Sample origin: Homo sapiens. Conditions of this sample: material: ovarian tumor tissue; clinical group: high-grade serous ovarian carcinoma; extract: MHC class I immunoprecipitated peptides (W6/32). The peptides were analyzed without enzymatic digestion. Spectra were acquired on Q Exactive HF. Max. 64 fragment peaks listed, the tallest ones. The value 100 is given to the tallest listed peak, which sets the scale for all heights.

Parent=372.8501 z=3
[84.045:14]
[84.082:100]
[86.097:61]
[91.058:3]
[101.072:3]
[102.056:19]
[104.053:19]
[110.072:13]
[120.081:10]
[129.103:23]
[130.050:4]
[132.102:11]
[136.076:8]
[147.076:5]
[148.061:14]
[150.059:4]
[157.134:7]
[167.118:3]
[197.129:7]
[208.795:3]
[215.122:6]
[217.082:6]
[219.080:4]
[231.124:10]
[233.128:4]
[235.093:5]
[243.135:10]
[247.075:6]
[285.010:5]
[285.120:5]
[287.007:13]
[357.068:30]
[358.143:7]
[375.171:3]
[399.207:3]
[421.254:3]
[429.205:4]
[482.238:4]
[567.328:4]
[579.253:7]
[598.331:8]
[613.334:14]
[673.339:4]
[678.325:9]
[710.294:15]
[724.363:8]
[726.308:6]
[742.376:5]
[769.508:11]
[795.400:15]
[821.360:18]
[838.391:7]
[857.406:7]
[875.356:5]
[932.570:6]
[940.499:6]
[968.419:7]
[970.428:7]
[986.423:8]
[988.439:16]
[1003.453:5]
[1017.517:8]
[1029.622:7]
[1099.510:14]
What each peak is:
132.102	y1+ +I
613.334	y5+
742.376	y6+ +E
857.406	y7+ +D
429.205	y7++
988.439	y8+ +M
375.171	b3+ +KMD
243.135	y2-H2O+
724.363	y6-H2O+
970.428	y8-H2O+
358.143	b3-NH3+
838.391	b7-H2O+
968.419	b8-NH3+
482.238	internal ESKH
84.045	E-H2O immonium
84.082	K-NH3 immonium
86.097	L/I immonium
102.056	E immonium
104.053	M immonium
110.072	H immonium
Possible sequences:
  KMDESKHEI 99%
Mods: none | Formula: C46H77N13O17S | Theoretical neutral mass: 1115.5281 Da | Precursor error: +0.3 ppm | Explained intensity: 49% | From protein: Talin-1 (TLN1, Q9Y490)